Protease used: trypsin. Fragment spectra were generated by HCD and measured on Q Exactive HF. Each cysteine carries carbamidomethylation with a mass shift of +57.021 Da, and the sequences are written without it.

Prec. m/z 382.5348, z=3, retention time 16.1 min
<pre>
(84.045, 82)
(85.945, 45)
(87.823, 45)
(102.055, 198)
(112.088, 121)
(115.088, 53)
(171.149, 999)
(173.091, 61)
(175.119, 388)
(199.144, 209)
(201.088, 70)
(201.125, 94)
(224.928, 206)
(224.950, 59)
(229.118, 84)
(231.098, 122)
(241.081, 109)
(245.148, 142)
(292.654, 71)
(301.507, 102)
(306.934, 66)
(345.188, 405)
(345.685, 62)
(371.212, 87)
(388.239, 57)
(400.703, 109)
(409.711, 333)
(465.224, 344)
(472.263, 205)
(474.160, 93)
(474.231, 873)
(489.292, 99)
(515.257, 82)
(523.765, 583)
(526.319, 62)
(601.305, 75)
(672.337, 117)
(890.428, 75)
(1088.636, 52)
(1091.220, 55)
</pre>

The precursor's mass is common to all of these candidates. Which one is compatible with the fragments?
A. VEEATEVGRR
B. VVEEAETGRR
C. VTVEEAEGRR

Answer: B
b and y ions matched to peaks: 4 for A, 9 for B and 4 for C.

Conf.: very strong, 99%
Peak identities: a2 (171.149), y8^2+ (474.231), y9^2+ (523.765), y6^2+ (345.188), y1 (175.119), y8-H2O^2+ (465.224), y7^2+ (409.711), b2 (199.144), y4-NH3 (472.263), immonium E (102.055), y4^2+ (245.148), ET internal (231.098), immonium R-NH3 (112.088), y6-NH3 (672.337), y7-H2O^2+ (400.703), y4 (489.292), VE-CO internal (201.125), y3-NH3 (371.212), VE internal (229.118), y9-NH3^2+ (515.257), immonium E-H2O (84.045), y5-NH3 (601.305), EA internal (201.088), EA-CO internal (173.091), y3 (388.239)